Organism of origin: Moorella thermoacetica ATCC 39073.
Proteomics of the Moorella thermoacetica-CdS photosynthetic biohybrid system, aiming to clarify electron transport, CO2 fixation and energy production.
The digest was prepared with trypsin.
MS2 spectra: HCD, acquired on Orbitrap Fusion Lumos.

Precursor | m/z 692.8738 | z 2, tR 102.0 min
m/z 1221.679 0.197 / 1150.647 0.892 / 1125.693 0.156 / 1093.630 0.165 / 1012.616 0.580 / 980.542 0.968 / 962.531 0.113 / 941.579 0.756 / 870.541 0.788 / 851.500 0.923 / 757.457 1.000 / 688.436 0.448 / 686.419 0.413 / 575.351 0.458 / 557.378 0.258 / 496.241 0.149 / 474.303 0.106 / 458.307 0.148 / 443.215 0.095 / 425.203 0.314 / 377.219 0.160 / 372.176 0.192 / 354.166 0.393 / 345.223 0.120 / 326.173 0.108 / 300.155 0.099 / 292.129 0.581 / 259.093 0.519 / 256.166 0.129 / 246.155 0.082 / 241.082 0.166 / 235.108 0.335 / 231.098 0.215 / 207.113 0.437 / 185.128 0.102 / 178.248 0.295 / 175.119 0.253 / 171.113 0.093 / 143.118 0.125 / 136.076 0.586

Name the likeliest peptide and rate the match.
1) YAGLEYITSLVR, probable

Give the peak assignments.
175.119 y1 +R, 474.303 y4 +SLV, 575.351 y5 +T, 688.436 y6 +I, 851.500 y7 +Y, 980.542 y8 +E, 1093.630 y9 +L, 1150.647 y10 +G, 1221.679 y11 +A, 235.108 b2 +YA, 292.129 b3 +G, 962.531 y8-H2O, 207.113 a2, 143.118 int GL-CO, 171.113 int GL, 300.155 int GLE, 136.076 immonium Y
Probably co-isolated: EELAALAEVIVAR [z=2] - 246.155 y2, 259.093 b2, 345.223 y3, 372.176 b3, 443.215 b4, 458.307 y4, 557.378 y5, 686.419 y6, 757.457 y7, 870.541 y8, 941.579 y9, 1012.616 y10, 1125.693 y11